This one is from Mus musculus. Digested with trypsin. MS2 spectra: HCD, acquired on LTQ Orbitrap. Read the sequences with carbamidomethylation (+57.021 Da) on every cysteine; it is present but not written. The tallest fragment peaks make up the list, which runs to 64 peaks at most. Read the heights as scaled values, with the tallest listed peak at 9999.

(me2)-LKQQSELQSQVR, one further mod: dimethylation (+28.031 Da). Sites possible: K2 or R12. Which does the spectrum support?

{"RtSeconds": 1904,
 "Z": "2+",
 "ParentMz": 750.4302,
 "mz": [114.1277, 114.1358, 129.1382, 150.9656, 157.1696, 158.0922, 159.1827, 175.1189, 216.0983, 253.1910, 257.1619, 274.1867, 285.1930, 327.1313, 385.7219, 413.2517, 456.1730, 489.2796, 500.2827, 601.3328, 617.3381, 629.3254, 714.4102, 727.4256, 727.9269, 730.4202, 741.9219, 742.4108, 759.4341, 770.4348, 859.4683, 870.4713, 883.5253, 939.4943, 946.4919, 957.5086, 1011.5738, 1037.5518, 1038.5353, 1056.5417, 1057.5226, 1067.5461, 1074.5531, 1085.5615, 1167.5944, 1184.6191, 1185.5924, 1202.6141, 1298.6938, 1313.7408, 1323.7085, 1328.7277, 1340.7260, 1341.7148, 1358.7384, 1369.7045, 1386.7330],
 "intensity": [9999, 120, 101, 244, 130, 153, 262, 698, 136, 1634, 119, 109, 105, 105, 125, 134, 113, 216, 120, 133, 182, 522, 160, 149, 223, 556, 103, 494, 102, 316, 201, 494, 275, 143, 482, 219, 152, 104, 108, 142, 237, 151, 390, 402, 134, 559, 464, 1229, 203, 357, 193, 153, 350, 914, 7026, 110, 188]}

The modification is placed on K2, which gives (me2)-LK(me2)QQSELQSQVR. The fragment evidence, y1 at 175.1189, y6 at 730.4202 and y10 at 1202.6141, agrees with K2 but not with R12.

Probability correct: 0.90
Interpreted peaks:
175.12: y1
274.19: y2
489.28: y4
617.34: y5
730.42: y6
859.47: y7
946.49: y8
1074.55: y9
1202.61: y10
1358.74: y11
770.43: b6
385.72: b6++
883.53: b7
1011.57: b8
158.09: y1-NH3
257.16: y2-NH3
1056.54: y9-H2O
1057.52: y9-NH3
1184.62: y10-H2O
1185.59: y10-NH3
1340.73: y11-H2O
1341.71: y11-NH3
114.13: a1
741.92: precursor-NH3++
216.10: int. QS
285.19: int. K(me2)Q
413.25: int. K(me2)QQ
500.28: int. K(me2)QQS